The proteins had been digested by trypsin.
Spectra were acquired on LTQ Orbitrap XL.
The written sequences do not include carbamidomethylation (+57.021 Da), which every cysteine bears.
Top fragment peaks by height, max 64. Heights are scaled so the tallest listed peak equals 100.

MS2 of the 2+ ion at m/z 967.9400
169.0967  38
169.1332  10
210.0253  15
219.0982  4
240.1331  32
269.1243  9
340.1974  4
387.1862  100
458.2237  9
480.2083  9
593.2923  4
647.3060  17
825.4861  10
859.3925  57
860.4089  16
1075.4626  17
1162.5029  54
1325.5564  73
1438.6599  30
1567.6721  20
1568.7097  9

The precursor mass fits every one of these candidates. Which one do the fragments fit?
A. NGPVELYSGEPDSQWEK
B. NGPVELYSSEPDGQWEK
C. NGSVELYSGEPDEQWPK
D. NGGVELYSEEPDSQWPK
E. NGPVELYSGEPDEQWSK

Option B. Count the b and y ions that match: 7 for A, 9 for B, 0 for C, 0 for D and 7 for E.

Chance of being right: 99%
Ion assignments:
  269.1243 b3
  480.2083 b5-NH3
  593.2923 b6-NH3
  647.3060 y5
  859.3925 y7
  860.4089 b8
  1075.4626 y9
  1162.5029 y10
  1325.5564 y11
  1438.6599 y12
  1567.6721 y13